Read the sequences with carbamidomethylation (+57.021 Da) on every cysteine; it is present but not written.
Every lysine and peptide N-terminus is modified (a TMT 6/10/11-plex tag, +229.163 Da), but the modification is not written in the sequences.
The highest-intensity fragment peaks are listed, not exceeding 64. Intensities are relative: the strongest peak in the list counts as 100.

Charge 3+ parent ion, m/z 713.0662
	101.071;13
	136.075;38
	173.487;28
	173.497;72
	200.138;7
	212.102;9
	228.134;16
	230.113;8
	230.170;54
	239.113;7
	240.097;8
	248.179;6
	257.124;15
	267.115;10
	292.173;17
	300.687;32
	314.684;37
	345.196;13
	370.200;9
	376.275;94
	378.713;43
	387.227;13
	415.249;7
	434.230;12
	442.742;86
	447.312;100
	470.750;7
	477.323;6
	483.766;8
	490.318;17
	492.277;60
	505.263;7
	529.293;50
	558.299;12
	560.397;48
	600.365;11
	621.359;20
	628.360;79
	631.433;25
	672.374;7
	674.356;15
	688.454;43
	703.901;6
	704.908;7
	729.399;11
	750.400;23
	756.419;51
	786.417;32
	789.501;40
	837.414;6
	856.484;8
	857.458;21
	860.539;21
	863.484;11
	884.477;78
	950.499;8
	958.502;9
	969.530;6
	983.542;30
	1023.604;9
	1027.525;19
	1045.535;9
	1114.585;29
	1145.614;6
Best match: GQNVQQVMYATGALAK
Conf.: 0.99
Modified residues: only the fixed ones | Chemical formula: C88[13C]8H159N23[15N]2O27S | Theoretical neutral mass: 2136.1767 Da | Intensity explained: 55% | Bond coverage: 14 of 15 | Precursor neutral mass: 2136.177 Da | Residues whose order the peaks leave open: G1-Q2
Peak labels: 376.275 y1; 447.312 y2; 560.397 y3; 631.433 y4; 688.454 y5; 789.501 y6; 860.539 y7; 1023.604 y8; 415.249 b2; 529.293 b3; 628.360 b4; 756.419 b5; 884.477 b6; 983.542 b7; 1114.585 b8; 600.365 a4; 856.484 a6; 200.138 VQ-CO internal; 212.102 ATG-H2O internal; 228.134 VQ internal; 230.113 ATG internal; 257.124 QQ internal; 101.071 imm Q; 136.075 imm Y; 230.170 cleaved tag
Likely co-fragmented peptide: LEEAGGATSVQIEMNK (3+), giving 490.318 y2; 621.359 y3; 672.374 b4; 729.399 b5; 750.400 y4; 786.417 b6; 857.458 b7; 863.484 y5; 958.502 b8; 1045.535 b9

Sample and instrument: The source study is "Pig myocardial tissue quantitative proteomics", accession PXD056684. The biological source of the sample is Sus scrofa domesticus. Conditions of this sample: strain: Large White; material: myocardial tissue. Protease used: trypsin. Which instrument and fragmentation? Orbitrap Fusion and HCD.